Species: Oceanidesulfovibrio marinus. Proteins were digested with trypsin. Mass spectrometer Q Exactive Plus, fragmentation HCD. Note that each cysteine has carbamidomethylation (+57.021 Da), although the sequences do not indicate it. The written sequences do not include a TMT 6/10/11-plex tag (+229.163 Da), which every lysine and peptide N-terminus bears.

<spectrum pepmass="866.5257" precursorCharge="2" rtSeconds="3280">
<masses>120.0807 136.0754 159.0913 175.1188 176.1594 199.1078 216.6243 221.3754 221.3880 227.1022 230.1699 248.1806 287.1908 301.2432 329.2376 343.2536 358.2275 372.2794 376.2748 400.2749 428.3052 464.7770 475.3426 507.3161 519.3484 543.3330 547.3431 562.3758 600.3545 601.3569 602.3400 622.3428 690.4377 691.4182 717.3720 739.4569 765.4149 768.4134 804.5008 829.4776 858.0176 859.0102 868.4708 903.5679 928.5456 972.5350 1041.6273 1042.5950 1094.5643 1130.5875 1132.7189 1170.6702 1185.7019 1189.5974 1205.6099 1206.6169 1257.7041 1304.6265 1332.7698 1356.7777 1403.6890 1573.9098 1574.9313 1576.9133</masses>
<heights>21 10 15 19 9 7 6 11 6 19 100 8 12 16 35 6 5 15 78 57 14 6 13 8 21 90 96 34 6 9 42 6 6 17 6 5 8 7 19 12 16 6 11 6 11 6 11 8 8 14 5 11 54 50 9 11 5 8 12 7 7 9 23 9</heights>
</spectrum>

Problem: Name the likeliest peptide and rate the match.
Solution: GLFPANVLESVK 0.99

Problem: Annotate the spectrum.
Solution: 120.08 immonium F, 230.17 intact tag, 287.19 b1, 372.28 a2, 376.27 y1, 400.27 b2, 475.34 y2, 519.35 a3, 547.34 b3, 562.38 y3, 691.42 y4, 804.50 y5, 829.48 b6, 858.02 precursor-NH3^2, 903.57 y6, 928.55 b7, 1041.63 b8, 1170.67 b9, 1185.70 y9, 1257.70 b10, 1332.77 y10, 1356.78 b11